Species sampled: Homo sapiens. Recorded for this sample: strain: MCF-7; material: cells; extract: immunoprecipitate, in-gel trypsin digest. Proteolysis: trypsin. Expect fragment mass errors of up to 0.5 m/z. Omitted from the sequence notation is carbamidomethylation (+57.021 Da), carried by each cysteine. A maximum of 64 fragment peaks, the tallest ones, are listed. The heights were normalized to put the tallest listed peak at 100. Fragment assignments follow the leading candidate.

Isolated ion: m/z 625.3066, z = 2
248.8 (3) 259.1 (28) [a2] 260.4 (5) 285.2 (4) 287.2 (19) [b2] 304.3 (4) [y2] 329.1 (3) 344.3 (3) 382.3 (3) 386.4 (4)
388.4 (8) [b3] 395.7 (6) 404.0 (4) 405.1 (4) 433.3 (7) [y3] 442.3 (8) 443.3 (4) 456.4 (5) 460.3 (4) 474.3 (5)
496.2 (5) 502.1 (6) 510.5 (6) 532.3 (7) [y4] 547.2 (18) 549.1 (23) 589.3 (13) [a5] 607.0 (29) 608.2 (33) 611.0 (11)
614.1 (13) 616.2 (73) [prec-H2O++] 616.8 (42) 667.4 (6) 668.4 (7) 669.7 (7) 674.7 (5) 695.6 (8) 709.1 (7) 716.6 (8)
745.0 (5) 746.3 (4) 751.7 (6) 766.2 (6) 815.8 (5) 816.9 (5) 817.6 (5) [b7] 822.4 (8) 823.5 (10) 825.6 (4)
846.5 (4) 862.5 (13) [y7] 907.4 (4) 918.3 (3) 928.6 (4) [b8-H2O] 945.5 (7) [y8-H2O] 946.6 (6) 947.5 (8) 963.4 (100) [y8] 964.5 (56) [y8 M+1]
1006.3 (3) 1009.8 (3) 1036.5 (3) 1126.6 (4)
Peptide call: [Delta:H(2)C(2)]-FITDNTVEER (confidence 80%)
Precursor neutral mass: 1248.599 Da